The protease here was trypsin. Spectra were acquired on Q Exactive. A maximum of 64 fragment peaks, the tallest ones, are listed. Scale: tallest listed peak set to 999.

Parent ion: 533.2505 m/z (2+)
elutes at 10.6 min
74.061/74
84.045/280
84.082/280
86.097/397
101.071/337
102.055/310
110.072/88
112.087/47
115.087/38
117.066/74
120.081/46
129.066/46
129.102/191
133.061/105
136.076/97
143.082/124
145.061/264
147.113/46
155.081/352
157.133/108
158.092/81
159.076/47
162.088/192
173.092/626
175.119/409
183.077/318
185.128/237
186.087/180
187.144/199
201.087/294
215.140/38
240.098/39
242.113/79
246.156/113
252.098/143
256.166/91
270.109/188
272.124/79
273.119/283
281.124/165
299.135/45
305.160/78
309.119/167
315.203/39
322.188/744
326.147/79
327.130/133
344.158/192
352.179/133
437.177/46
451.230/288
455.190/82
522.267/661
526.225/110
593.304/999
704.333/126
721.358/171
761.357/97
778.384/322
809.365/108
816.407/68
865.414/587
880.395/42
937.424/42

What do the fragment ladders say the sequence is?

Converting the precursor at m/z 533.2505 (2+) to neutral mass gives 1064.486 Da.

y fragments, read from the C-terminus, starting with one water and one proton (19.018):
y1 175.119: +156.101 = R
y2 322.188: +147.069 = F
y3 451.230: +129.042 = E
y4 522.267: +71.037 = A
y5 593.304: +71.037 = A
y6 721.358: +128.054 = Q
y7 778.384: +57.026 = G
y8 865.414: +87.030 = S
What remains between the final y ion and the whole peptide (MH+)? 200.08 = tentatively A + E, order unknown

So far the sequence reads <gap 200.08>SGQAAEFR, with masses in place of the unread parts.

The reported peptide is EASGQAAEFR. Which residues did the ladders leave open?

The gap of 200.08 is EA, calculated 200.080.
The whole peptide comes to 1064.489 Da, against 1064.486 measured.

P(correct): 0.99
Marked peaks: [(84.045, "imm(E-H2O)"), (101.071, "imm(Q)"), (102.055, "a1"), (112.087, "imm(R-NH3)"), (115.087, "internal AA-CO"), (117.066, "internal SG-CO"), (120.081, "imm(F)"), (143.082, "internal AA"), (145.061, "internal SG"), (158.092, "y1-NH3"), (159.076, "internal AS"), (173.092, "a2"), (175.119, "y1"), (183.077, "b2-H2O"), (186.087, "internal GQ"), (201.087, "b2"), (270.109, "b3-H2O"), (272.124, "internal AAE"), (273.119, "internal SGQ"), (305.160, "y2-NH3"), (322.188, "y2"), (327.130, "b4-H2O"), (344.158, "internal ASGQ"), (352.179, "y6-H2O++"), (451.230, "y3"), (455.190, "b5-H2O"), (522.267, "y4"), (526.225, "b6-H2O"), (593.304, "y5"), (704.333, "y6-NH3"), (721.358, "y6"), (761.357, "y7-NH3"), (778.384, "y7"), (865.414, "y8")]